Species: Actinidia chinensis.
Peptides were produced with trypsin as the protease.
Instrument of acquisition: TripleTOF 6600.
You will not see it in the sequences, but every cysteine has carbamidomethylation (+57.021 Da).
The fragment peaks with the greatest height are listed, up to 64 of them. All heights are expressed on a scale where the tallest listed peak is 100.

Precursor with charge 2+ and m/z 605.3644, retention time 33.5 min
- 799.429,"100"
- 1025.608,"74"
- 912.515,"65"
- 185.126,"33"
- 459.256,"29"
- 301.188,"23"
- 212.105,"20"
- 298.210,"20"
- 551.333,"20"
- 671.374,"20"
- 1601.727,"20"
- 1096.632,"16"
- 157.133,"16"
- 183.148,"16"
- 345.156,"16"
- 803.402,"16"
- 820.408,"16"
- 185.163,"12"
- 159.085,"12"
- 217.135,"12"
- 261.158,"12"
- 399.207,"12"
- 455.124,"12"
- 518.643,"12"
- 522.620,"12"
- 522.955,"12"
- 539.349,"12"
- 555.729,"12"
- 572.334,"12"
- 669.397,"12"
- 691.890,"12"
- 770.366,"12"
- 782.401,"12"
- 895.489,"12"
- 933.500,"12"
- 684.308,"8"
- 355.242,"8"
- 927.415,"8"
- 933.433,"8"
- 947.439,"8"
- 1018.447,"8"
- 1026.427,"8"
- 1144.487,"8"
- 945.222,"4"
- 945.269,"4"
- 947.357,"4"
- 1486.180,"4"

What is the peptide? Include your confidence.
1. IALLQQIEGPK	99%

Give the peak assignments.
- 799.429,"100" [y(7)]
- 1025.608,"74" [y(9)]
- 912.515,"65" [y(8)]
- 185.126,"33" [b(2)]
- 459.256,"29" [n/a]
- 301.188,"23" [y(3)]
- 212.105,"20" [n/a]
- 298.210,"20" [b(3)]
- 551.333,"20" [n/a]
- 671.374,"20" [y(6)]
- 1601.727,"20" [n/a]
- 1096.632,"16" [y(10)]
- 157.133,"16" [a(2)]
- 183.148,"16" [n/a]
- 345.156,"16" [n/a]
- 803.402,"16" [n/a]
- 820.408,"16" [n/a]
- 185.163,"12" [n/a]
- 159.085,"12" [n/a]
- 217.135,"12" [n/a]
- 261.158,"12" [n/a]
- 399.207,"12" [n/a]
- 455.124,"12" [n/a]
- 518.643,"12" [n/a]
- 522.620,"12" [n/a]
- 522.955,"12" [n/a]
- 539.349,"12" [b(5)]
- 555.729,"12" [n/a]
- 572.334,"12" [n/a]
- 669.397,"12" [n/a]
- 691.890,"12" [n/a]
- 770.366,"12" [n/a]
- 782.401,"12" [y(7)-17]
- 895.489,"12" [y(8)-17]
- 933.500,"12" [n/a]
- 684.308,"8" [n/a]
- 355.242,"8" [n/a]
- 927.415,"8" [n/a]
- 933.433,"8" [n/a]
- 947.439,"8" [n/a]
- 1018.447,"8" [n/a]
- 1026.427,"8" [n/a]
- 1144.487,"8" [n/a]
- 945.222,"4" [n/a]
- 945.269,"4" [n/a]
- 947.357,"4" [n/a]
- 1486.180,"4" [n/a]

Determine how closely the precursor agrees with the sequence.
Referenced to the computed m/z of 605.3637, the error is +1.1 ppm.

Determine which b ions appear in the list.
b2, b3 and b5.